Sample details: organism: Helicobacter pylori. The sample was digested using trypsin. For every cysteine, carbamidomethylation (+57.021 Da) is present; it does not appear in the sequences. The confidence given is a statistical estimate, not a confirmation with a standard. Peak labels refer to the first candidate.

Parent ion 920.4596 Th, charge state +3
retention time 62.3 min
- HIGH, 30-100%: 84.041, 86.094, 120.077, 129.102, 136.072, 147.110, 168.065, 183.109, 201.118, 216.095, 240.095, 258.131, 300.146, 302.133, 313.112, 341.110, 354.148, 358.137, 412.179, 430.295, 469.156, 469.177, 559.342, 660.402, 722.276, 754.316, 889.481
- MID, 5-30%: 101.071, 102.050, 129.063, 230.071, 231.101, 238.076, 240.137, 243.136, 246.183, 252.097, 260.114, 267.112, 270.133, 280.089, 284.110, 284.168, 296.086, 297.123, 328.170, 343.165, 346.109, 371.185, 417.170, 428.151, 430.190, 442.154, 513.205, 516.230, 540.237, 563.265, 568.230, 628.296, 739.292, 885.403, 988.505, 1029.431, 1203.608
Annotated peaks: 147.110 y1 +K | 246.183 y2 +V | 430.295 y4 +AI | 559.342 y5 +E | 660.402 y6 +T | 889.481 y8 +ND | 988.505 y9 +V | 1203.608 y11 +SQ | 885.403 b9 | 129.102 y1-H2O | 240.095 b2-H2O | 297.123 b3-H2O | 354.148 b4-H2O | 469.177 b5-H2O | 568.230 b6-H2O | 754.316 b8-H2O | 102.050 a1 | 302.133 internal TEA | 358.137 internal QGGD | 371.185 internal IEQ | 430.190 internal VNDT | 84.041 imm(E-H2O) | 86.094 imm(L/I) | 101.071 imm(Q)
Sequences that fit:
#1 EQGGDVDALIEQMGLSQVNDTEAIVK	90%
PTMs: none; Elemental formula: C115H191N31O45S; Calculated mass: 2758.3331 Da; Precursor mass error: +8.6 ppm; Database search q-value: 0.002; Protein match: Aspartyl/glutamyl-tRNA(Asn/Gln) amidotransferase subunit B (gatB, O25372); Protein positions: 397-422